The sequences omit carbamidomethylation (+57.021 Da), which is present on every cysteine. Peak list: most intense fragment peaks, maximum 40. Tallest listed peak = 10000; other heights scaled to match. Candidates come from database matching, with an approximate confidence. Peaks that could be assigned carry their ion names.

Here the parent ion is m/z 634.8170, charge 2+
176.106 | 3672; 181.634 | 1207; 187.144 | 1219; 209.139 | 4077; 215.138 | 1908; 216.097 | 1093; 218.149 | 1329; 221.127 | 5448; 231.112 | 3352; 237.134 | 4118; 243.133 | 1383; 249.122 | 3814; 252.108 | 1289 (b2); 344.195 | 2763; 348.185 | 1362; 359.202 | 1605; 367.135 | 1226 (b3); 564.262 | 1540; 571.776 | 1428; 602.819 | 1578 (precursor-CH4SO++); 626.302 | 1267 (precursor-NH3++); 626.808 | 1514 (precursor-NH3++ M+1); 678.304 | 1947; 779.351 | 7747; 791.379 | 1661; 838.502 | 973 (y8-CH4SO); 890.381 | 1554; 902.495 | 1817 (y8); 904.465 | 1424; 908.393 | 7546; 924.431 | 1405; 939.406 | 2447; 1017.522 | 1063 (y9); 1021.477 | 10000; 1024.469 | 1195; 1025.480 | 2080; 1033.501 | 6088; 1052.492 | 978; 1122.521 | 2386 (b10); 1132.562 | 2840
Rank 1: HNDPTLM(ox)SPLK
Assignment confidence: fairly high, 90%
Modified residues: oxidation on M7
Error: -2.9 ppm
Bonds covered: 3 of 10
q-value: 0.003
From protein: Signal recognition particle receptor subunit alpha homolog (SRP101, P32916)
Position in protein: 516-526
Probably co-isolated: FTLETNSESNK, charge 2, m/z 635.30; its peaks: 249.122 (b2), 348.185 (y3), 564.262 (y5), 678.304 (y6), 779.351 (y7), 908.393 (y8), 1021.477 (y9)

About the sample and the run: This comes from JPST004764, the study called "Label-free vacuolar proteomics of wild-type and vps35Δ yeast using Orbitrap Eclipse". Sample species: Saccharomyces cerevisiae. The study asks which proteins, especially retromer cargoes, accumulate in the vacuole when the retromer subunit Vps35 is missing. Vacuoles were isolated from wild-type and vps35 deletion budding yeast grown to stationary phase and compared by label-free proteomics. Recorded for this sample: strain: BY4741; material: isolated vacuoles; genotype: vps35 deletion; time: stationary phase. Proteolytic enzyme: trypsin. For these measurements the instrument was Orbitrap Eclipse and fragmentation was done by HCD.